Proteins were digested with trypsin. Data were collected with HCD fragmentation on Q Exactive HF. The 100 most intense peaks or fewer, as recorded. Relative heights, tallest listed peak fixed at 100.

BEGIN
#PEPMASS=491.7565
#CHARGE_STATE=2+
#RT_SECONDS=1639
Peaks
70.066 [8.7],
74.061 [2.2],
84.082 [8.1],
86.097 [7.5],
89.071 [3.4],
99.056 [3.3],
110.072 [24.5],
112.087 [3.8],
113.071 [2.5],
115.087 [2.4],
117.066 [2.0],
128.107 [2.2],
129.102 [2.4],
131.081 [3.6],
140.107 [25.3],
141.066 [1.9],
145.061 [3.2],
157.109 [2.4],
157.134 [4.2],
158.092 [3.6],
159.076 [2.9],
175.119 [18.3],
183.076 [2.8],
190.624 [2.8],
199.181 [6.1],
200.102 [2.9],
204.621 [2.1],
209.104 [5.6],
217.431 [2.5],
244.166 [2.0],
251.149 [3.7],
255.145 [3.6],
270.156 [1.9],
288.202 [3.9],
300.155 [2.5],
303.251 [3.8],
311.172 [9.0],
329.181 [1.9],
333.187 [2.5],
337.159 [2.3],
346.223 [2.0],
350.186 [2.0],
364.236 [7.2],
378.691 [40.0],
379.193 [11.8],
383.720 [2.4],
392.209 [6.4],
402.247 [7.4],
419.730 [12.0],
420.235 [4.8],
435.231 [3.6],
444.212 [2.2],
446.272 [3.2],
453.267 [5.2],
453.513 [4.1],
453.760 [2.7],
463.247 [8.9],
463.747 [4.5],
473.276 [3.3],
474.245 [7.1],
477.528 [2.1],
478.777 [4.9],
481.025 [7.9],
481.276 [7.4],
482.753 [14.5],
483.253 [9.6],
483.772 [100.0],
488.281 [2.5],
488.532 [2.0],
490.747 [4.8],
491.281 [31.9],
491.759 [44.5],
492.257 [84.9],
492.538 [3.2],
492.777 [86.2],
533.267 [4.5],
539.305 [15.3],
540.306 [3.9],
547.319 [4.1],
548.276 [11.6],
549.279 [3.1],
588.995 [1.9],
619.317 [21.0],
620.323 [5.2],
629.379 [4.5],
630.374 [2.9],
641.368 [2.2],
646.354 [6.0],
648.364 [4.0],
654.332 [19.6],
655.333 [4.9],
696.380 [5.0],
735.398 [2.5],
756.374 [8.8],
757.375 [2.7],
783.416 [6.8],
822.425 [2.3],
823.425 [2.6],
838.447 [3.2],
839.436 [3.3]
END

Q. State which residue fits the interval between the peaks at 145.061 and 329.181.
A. That is a gap of 184.120, so it matches lysine (K) with propionylation (residue mass 184.121).

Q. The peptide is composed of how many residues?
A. 8 residues long.

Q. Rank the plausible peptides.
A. GSK(prop)DHNIR
Match confidence: 0.90

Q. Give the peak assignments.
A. 86.10 -> imm L/I, 110.07 -> imm H, 112.09 -> imm R-NH3, 117.07 -> a2, 145.06 -> b2, 157.11 -> y1-H2O, 158.09 -> y1-NH3, 175.12 -> y1, 270.16 -> y4++, 288.20 -> y2, 311.17 -> b3-H2O, 329.18 -> b3, 402.25 -> y3, 419.73 -> y6++, 420.24 -> y6++ isotope, 444.21 -> b4, 463.25 -> y7++, 463.75 -> y7++ isotope, 482.75 -> precursor-H2O++, 483.25 -> precursor-H2O++ isotope, 491.76 -> precursor++, 539.31 -> y4, 540.31 -> y4 isotope, 654.33 -> y5, 655.33 -> y5 isotope, 838.45 -> y6

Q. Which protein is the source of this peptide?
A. DNA-dependent protein kinase catalytic subunit (PRKDC, P78527), residues 4083 to 4090.

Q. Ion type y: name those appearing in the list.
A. y1, y2, y3, y4, y5, y6 and y7.

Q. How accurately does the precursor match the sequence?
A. The expected m/z is 491.7569, making the error -0.8 ppm.